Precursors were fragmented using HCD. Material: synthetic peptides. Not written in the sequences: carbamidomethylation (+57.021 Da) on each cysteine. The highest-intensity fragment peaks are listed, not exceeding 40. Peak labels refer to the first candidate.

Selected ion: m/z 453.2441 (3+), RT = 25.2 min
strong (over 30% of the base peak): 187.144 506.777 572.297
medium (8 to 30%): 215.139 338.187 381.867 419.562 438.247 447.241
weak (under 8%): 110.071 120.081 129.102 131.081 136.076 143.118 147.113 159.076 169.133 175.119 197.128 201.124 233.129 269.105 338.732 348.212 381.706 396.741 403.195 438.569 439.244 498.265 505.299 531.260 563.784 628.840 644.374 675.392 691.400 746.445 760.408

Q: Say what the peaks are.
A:
175.119 y1
338.187 y5^2+
381.706 y6^2+
438.247 y7^2+
506.777 y8^2+
572.297 y9^2+
381.867 y9^3+
628.840 y10^2+
419.562 y10^3+
215.139 b2
498.265 y8-NH3^2+
563.784 y9-NH3^2+
197.128 b2-H2O
187.144 a2
447.241 p-H2O^3+
201.124 internal LS
269.105 internal MH
110.071 immonium H

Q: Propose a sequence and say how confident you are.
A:
  TLMHLSRCAIR [0.99]